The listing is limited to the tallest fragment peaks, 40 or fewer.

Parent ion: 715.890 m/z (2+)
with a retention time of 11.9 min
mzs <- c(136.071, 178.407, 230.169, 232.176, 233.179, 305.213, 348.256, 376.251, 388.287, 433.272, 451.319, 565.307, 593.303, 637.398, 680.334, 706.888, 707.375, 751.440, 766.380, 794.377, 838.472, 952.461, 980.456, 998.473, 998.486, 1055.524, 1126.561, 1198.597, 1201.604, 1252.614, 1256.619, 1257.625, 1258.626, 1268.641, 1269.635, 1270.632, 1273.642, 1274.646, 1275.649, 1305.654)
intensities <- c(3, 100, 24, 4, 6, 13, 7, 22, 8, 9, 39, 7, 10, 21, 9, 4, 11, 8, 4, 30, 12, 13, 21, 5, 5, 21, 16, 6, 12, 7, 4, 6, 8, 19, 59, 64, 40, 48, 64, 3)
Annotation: 305.213 = cleaved tag; 348.256 = a1; 376.251 = b1; 433.272 = b2; 451.319 = y1; 565.307 = a3; 593.303 = b3; 637.398 = y2; 680.334 = b4; 706.888 = precursor-H2O++; 707.375 = precursor-NH3++; 751.440 = y3; 766.380 = a5; 794.377 = b5; 838.472 = y4; 952.461 = a6; 980.456 = b6; 1055.524 = y6
Best hit: [+304.2071]-AGC[+57.0215]SNWK[+304.2071] 0.99
Chemical formula: C50[13C]14H101N13[15N]4O17S; Theoretical neutral mass: 1429.7633 Da; Matched intensity: 34%; Bond coverage: 6 of 6; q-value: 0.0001; Neutral mass: 1429.765 Da

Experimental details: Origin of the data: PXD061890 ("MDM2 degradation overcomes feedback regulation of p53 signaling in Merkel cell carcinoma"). Organism: Homo sapiens. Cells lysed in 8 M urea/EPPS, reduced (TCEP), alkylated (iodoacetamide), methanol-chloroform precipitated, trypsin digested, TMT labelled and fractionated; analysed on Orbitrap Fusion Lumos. Peptides were produced with trypsin as the protease. Instrument: Orbitrap Fusion Lumos, HCD.